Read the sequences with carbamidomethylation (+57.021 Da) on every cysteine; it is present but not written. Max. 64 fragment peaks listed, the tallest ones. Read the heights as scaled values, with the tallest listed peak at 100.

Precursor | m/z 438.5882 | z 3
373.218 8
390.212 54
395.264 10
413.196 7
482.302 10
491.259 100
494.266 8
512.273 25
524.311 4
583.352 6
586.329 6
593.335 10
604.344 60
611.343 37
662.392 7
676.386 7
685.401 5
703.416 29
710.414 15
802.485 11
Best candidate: VESPVVVITGASR (prob. 99%)
Modified residues: none
Molecular formula: C57H100N16O19
Explained intensity: 89%
Bonds covered: 5 of 12
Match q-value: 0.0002
Assigned peaks: 390.212 = y4, 395.264 = internal-PVVV, 491.259 = y5, 494.266 = b5-H2O, 512.273 = b5, 583.352 = a6, 586.329 = y6-H2O, 593.335 = b6-H2O, 604.344 = y6, 611.343 = b6, 685.401 = y7-H2O, 703.416 = y7, 710.414 = b7, 802.485 = y8

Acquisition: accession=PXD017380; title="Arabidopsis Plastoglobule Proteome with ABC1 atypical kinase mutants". In terms of species, the sample is from Arabidopsis thaliana. Recorded for this sample: strain: Col-0; time: 2.5 weeks growth; medium: soil, 16 hour photoperiod. Proteins were proteolysed with trypsin. Instrument used: Q Exactive.